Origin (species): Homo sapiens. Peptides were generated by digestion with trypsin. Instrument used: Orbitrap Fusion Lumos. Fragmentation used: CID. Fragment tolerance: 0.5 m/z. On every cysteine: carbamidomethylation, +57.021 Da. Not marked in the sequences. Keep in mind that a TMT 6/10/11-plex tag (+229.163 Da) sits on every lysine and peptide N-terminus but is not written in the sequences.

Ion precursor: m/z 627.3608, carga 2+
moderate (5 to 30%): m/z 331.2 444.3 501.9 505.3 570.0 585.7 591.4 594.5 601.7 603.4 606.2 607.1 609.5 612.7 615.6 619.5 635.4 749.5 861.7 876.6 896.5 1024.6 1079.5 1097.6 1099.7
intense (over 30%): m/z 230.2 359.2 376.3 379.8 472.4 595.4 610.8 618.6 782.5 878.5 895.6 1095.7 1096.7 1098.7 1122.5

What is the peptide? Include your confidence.
YM[Oxidation]ELLALR
Certainty: 0.85

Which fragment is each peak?
prec-H2O++: 618.6
b4+: 782.5
b5+: 895.6
y3+: 359.2
y4+: 472.4
b5+ iso1: 896.5
y7+: 861.7
b7+: 1079.5
y5+: 585.7

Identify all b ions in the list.
b4, b5 and b7.

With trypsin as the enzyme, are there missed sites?
None present.

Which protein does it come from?
Myotubularin (MTM1, Q13496), residues 557 to 564.

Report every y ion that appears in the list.
y3, y4, y5 and y7.